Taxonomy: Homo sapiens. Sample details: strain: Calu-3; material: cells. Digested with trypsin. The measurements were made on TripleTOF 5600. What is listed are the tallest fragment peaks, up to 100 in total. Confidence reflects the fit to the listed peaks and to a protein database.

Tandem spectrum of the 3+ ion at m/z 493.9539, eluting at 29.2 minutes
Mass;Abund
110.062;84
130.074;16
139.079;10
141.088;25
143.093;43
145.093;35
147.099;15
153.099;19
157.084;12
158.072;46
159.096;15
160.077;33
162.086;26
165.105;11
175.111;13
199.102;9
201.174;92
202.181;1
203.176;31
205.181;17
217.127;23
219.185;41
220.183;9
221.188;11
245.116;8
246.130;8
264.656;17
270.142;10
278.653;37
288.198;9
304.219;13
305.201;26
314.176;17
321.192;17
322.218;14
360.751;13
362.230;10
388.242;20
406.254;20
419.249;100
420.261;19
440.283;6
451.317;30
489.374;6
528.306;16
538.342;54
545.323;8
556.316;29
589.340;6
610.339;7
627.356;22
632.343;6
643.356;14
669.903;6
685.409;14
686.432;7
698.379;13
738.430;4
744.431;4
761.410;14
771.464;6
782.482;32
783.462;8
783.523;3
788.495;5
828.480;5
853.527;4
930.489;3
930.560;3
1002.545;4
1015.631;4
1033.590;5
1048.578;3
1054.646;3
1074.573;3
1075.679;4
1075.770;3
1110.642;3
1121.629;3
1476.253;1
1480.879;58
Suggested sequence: [+304.2054]-NHAAPFSK[+304.2054] (prob. 99%)
Mods: an iTRAQ 8-plex tag on the N-terminus and an iTRAQ 8-plex tag on K8 | Molecular formula: C53[13C]14H106N18[15N]2O17 | Calculated mass: 1478.8455 Da | Error: -3.8 ppm | Bonds covered: 7 of 7 | Order not fixed by the main ion series: none
Explained peaks: 419.249 -> b1 | 538.342 -> y2 | 278.653 -> b2^2 | 782.482 -> y4 | 451.317 -> y1 | 556.316 -> b2 | 627.356 -> b3 | 314.176 -> b3^2 | 528.306 -> a2 | 685.409 -> y3 | 698.379 -> b4 | 270.142 -> b2-NH3^2